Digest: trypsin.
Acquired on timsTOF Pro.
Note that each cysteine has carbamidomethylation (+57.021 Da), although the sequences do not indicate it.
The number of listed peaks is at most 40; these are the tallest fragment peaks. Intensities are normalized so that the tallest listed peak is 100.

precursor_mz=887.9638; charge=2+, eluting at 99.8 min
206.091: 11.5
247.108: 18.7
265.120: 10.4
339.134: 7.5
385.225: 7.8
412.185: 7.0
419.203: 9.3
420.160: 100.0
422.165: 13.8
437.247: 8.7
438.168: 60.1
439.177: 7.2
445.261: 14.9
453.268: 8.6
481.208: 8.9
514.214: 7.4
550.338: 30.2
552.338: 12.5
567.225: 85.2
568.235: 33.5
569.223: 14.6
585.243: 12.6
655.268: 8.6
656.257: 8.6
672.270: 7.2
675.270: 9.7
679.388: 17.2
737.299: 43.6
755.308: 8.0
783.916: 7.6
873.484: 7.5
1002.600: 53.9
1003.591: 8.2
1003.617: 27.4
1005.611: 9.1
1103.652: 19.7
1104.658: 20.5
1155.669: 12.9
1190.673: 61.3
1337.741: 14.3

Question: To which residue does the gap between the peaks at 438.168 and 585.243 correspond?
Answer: The difference is 147.075, which corresponds to phenylalanine (F), residue mass 147.068.

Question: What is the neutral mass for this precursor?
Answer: The calculation (m/z − 1.00728) × 2 returns 1773.913 Da.

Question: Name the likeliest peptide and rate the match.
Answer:
#1 [Acetyl]-MYTFSTLPIELVYR - confident, 99%

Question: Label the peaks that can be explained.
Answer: internal YT-H2O (247.108) | internal YT (265.120) | internal YTF (412.185) | b3-H2O (420.160) | y3 (437.247) | b3 (438.168) | y7^2 (445.261) | internal LPIE (453.268) | y4 (550.338) | internal PIELV (552.338) | b4-H2O (567.225) | b4 (585.243) | b5 (672.270) | y5 (679.388) | b6-H2O (755.308) | y8 (1002.600) | y9 (1103.652) | y9 isotope (1104.658) | y10 (1190.673) | y11 (1337.741)

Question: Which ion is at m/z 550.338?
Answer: The signal at m/z 550.338 corresponds to y4, namely the last 4 residues (LVYR), charge 1+.

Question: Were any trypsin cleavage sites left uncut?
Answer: Missed sites: 0.